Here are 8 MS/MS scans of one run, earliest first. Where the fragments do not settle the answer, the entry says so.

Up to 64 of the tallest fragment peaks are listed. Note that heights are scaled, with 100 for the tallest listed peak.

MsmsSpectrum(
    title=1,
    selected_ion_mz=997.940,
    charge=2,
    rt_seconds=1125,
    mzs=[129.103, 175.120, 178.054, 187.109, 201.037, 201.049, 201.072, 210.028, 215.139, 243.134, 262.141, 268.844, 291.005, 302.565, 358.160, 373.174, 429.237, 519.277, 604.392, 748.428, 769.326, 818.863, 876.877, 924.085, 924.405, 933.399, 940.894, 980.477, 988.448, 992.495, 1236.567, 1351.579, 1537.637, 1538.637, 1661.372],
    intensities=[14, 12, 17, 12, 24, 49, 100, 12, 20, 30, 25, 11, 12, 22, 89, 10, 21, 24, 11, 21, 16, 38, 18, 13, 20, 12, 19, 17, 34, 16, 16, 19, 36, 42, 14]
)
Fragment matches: y(2) at 262.14, y(4) at 519.28, y(6) at 748.43, y(8) at 992.50, y(10) at 1236.57, y(11) at 1351.58, y(13) at 1537.64, y(13)^2+ at 769.33, y(14)^2+ at 818.86, y(16)^2+ at 940.89, b(2) at 243.13, b(3) at 358.16, b(16)^2+ at 924.41, y(1)-H2O at 129.10, y(3)-H2O at 373.17, a(2) at 215.14, precursor-H2O^2+ at 988.45, y(13) 13C at 1538.64
Putative IDs:
  IEDVGEDEDEDTKKEDK at M+1 [99%]
Chemical formula: C80H128N20O39; Theoretical neutral mass: 1992.8648 Da; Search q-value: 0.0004

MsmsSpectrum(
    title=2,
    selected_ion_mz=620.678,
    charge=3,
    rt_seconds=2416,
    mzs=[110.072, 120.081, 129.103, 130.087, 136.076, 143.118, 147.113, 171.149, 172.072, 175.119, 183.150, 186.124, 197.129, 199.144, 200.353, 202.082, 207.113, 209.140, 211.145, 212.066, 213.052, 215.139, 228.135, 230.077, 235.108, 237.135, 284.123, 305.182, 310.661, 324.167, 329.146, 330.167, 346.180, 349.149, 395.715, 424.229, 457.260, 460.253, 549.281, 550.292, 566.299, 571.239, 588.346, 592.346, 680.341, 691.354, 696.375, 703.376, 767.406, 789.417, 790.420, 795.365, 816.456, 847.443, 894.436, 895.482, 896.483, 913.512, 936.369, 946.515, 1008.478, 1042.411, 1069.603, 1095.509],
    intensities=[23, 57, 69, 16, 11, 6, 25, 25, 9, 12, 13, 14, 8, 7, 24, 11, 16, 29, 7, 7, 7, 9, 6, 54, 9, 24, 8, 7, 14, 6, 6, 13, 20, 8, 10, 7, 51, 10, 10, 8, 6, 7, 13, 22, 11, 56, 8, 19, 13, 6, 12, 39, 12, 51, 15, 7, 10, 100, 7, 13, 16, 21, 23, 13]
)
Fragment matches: y(1) at 147.11, y(4) at 460.25, y(5) at 588.35, y(6) at 703.38, y(7) at 816.46, y(8) at 913.51, y(8)^2+ at 457.26, y(10) at 1069.60, b(2) at 237.14, b(3) at 324.17, b(6) at 549.28, b(7)^2+ at 310.66, b(8) at 691.35, b(8)^2+ at 346.18, b(9) at 790.42, b(9)^2+ at 395.72, b(10) at 847.44, b(10)^2+ at 424.23, b(11) at 946.52, y(1)-H2O at 129.10, y(1)-NH3 at 130.09, y(8)-NH3 at 896.48, a(2) at 209.14, int PL-CO at 183.15, int VP at 197.13, int PL at 211.15, int AVG at 228.14, Imm-H at 110.07
Putative IDs:
  HVSPAGAAVGVPLDKNQAK at M+1 [99%]
Chemical formula: C81H135N25O25; Theoretical neutral mass: 1858.0061 Da; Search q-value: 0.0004

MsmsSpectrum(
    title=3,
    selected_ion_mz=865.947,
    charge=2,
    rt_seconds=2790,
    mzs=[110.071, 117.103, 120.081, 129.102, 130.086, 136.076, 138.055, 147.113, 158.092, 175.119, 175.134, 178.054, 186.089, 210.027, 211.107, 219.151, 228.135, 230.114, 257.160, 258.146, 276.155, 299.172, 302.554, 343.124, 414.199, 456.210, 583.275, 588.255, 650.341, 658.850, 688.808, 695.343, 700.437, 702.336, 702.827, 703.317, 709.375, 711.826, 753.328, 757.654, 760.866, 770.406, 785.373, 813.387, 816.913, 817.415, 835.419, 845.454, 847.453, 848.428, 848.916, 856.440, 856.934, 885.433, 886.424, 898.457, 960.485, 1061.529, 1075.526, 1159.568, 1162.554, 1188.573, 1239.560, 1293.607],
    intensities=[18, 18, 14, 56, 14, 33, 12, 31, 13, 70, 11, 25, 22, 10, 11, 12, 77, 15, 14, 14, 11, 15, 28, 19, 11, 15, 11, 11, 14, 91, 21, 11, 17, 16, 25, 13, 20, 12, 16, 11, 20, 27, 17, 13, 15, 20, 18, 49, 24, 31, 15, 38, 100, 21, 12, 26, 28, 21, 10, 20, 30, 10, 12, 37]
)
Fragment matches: y(1) at 175.12, y(7) at 845.45, y(8) at 960.49, y(11)^2+ at 658.85, b(2) at 186.09, b(3) at 299.17, b(4) at 414.20, b(7) at 770.41, b(8) at 885.43, y(11)-NH3^2+ at 650.34, a(2) at 158.09, precursor-H2O^2+ at 856.44, precursor-NH3^2+ at 856.93
Putative IDs:
  NAIDKLDDTELNGRR at M+1 [99%]
Chemical formula: C70H120N24O27; Theoretical neutral mass: 1728.8755 Da; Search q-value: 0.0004

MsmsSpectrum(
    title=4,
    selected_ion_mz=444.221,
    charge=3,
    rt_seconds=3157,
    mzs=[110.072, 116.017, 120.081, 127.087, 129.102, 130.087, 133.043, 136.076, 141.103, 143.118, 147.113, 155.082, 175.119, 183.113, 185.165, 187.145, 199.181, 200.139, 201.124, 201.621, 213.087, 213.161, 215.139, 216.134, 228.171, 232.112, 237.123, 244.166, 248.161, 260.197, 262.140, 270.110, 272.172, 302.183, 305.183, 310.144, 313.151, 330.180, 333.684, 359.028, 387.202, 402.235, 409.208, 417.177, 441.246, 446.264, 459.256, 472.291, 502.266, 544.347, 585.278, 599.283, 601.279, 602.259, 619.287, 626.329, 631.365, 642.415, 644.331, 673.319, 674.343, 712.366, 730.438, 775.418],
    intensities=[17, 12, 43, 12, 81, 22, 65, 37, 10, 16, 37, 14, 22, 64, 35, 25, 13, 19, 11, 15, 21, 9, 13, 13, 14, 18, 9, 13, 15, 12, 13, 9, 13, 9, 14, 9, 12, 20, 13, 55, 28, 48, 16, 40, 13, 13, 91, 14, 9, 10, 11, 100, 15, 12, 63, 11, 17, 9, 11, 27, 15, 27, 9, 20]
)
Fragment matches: y(1) at 147.11, y(2) at 248.16, y(3) at 305.18, y(4) at 402.24, y(4)^2+ at 201.62, y(5) at 459.26, y(6) at 619.29, y(6)^2+ at 310.14, b(3) at 330.18, b(4) at 387.20, b(6) at 599.28, b(7) at 712.37, y(1)-H2O at 129.10, y(1)-NH3 at 130.09, y(5)-H2O at 441.25, y(6)-H2O at 601.28, y(6)-NH3 at 602.26, int GPD at 270.11, int GPGT at 313.15, Imm-C(cam) at 133.04
Putative IDs:
  VMVGPDIC[Carbamidomethyl]GPGTK [75%]

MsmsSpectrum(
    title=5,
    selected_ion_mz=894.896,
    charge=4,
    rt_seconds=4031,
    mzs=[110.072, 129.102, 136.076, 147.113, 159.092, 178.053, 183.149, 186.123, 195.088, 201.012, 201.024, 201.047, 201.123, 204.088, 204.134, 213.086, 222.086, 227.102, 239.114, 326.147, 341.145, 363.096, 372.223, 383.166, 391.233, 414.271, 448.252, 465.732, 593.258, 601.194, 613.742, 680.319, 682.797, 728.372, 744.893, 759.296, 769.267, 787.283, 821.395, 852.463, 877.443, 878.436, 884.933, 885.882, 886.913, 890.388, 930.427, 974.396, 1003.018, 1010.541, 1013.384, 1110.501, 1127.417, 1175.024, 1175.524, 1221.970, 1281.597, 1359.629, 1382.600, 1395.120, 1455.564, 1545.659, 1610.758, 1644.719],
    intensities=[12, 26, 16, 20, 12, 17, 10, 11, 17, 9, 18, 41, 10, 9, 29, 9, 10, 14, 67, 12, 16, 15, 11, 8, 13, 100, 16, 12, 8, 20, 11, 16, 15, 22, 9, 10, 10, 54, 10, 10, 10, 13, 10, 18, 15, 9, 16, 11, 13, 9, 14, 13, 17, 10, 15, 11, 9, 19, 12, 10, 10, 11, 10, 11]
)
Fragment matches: y(1) at 147.11, y(2) at 204.13, y(4) at 414.27, y(9)^2+ at 448.25, y(10) at 1010.54, y(20)^2+ at 1110.50, y(21)^2+ at 1175.02, y(23)^2+ at 1281.60, b(2) at 239.11, b(3) at 326.15, b(5) at 601.19, b(6) at 787.28, b(8) at 1013.38, b(9) at 1127.42, b(10)^2+ at 613.74, y(1)-H2O at 129.10, y(2)-H2O at 186.12, y(13)-NH3 at 1382.60, b(6)-H2O at 769.27, b(16)-H2O^2+ at 974.40, int DP at 213.09, int PE at 227.10, int PEN at 341.15, int SC[Carbamidomethyl]D at 363.10, int PNGN at 383.17, Imm-H at 110.07, Imm-W at 159.09, y(21)^2+ 13C at 1175.52
Putative IDs:
  THSC[Carbamidomethyl]DWPENVEGC[Carbamidomethyl]QKHPLC[Carbamidomethyl]NDDPNGNVPLGK at M+2 [90%]
Chemical formula: C148H224N46O52S3; Theoretical neutral mass: 3573.5460 Da; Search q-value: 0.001

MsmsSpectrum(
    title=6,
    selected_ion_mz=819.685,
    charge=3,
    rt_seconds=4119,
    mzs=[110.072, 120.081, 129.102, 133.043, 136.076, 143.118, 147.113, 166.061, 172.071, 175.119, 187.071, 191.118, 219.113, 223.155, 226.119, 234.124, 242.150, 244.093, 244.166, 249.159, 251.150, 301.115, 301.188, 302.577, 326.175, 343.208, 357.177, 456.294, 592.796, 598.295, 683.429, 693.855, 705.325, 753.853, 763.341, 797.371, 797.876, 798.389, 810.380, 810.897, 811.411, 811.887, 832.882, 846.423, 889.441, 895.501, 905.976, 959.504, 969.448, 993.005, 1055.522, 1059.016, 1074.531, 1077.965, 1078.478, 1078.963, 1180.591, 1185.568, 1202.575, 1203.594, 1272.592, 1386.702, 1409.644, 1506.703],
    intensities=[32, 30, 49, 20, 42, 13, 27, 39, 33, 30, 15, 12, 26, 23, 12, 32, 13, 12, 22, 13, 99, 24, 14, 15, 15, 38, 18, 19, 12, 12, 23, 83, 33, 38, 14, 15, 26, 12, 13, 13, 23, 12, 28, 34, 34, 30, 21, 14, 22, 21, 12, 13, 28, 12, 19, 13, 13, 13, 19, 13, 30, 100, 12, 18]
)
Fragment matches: y(1) at 175.12, y(3) at 343.21, y(4) at 456.29, y(6) at 683.43, y(8) at 895.50, y(9) at 1055.52, y(11) at 1272.59, y(12) at 1409.64, y(12)^2+ at 705.33, y(13) at 1506.70, y(13)^2+ at 753.85, y(14)^2+ at 797.37, y(15)^2+ at 832.88, y(16)^2+ at 889.44, y(17)^2+ at 969.45, y(19)^2+ at 1077.97, b(2) at 172.07, b(3) at 301.12, int GEG at 244.09, Imm-H at 110.07, Imm-C(cam) at 133.04, y(14)^2+ 13C at 797.88
Putative IDs:
  NGEGC[Carbamidomethyl]C[Carbamidomethyl]LASPHGC[Carbamidomethyl]C[Carbamidomethyl]PDNILPAR at M+2 [99%]
Chemical formula: C97H155N33O34S4; Theoretical neutral mass: 2454.0297 Da; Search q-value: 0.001

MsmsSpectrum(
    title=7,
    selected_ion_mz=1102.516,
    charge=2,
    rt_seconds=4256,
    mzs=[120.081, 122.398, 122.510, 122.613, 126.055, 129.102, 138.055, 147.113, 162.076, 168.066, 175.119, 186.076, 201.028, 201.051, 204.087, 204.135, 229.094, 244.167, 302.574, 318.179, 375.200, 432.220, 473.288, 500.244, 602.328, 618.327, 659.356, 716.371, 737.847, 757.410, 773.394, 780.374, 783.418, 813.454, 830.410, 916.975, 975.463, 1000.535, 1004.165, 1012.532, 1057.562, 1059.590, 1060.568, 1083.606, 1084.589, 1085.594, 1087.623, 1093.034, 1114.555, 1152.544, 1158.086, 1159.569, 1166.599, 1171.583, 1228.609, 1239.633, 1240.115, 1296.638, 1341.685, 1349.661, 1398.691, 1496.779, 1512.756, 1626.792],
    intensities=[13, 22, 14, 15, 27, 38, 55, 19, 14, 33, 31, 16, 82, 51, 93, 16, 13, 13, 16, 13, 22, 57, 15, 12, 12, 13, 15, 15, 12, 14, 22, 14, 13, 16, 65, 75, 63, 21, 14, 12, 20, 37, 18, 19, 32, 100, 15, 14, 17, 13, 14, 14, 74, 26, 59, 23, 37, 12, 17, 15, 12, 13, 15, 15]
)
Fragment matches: y(1) at 147.11, y(2) at 204.14, y(4) at 318.18, y(5) at 375.20, y(6) at 432.22, y(8) at 602.33, y(9) at 659.36, y(10) at 716.37, y(11) at 773.39, y(12) at 830.41, y(14) at 1000.54, y(16) at 1114.56, y(17) at 1171.58, y(18) at 1228.61, y(19) at 1341.69, y(20) at 1398.69, y(22) at 1512.76, y(24) at 1626.79, b(4) at 229.09, y(1)-H2O at 129.10, Imm-F at 120.08
Putative IDs:
  GGGGFGGSGGGGGLGGGGGLGGGGGLGGGGGK at M+1 [99%]
Chemical formula: C88H139N33O34; Theoretical neutral mass: 2202.0162 Da; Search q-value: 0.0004

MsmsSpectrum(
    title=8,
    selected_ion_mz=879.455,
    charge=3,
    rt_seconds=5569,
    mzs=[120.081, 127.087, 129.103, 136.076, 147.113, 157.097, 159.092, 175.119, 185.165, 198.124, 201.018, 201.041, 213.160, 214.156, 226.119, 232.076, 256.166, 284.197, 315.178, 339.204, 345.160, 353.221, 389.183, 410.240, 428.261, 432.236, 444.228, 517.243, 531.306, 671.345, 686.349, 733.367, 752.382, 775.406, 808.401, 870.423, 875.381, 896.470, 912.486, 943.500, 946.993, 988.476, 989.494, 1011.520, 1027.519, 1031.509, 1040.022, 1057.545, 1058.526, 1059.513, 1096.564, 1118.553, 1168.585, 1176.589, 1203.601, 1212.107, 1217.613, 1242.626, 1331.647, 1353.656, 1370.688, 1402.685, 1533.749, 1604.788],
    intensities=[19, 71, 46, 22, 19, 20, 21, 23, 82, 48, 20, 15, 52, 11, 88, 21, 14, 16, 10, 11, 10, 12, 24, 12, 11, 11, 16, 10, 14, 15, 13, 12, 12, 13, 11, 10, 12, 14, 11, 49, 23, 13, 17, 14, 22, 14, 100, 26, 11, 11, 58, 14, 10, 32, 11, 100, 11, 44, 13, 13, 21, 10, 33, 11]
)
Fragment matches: y(1) at 175.12, y(13)^2+ at 775.41, y(15)^2+ at 896.47, y(16)^2+ at 946.99, y(17)^2+ at 1011.52, y(18)^2+ at 1040.02, y(19)^2+ at 1096.56, y(20)^2+ at 1176.59, y(21)^2+ at 1212.11, y(21)^3+ at 808.40, b(2) at 213.16, b(3) at 284.20, b(4) at 444.23, b(12)^2+ at 686.35, b(19)^2+ at 1058.53, y(18)-NH3^2+ at 1031.51, y(21)-NH3^2+ at 1203.60, b(16)-NH3^2+ at 870.42, a(2) at 185.17, int AC[Carbamidomethyl] at 232.08, int IAC[Carbamidomethyl] at 345.16, Imm-F at 120.08
Putative IDs:
  VIAC[Carbamidomethyl]IGETLEEREAGKTEEVVFR at M+1 [99%]
Chemical formula: C113H187N31O39S; Theoretical neutral mass: 2634.3323 Da; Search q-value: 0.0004

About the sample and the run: Organism(s): Tenebrio molitor. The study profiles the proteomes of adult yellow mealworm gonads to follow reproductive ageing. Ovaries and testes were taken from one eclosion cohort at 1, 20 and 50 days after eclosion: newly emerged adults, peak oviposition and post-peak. Gonad proteins digested to peptides; EASY-nLC 1200 with C18 trap and 15 cm analytical column, 120-min gradient, Q Exactive HF, data-dependent acquisition. Sample conditions: material: ovary; time: 1 days post-eclosion. The proteins had been digested by trypsin. Instrument: Q Exactive HF; fragmentation: HCD.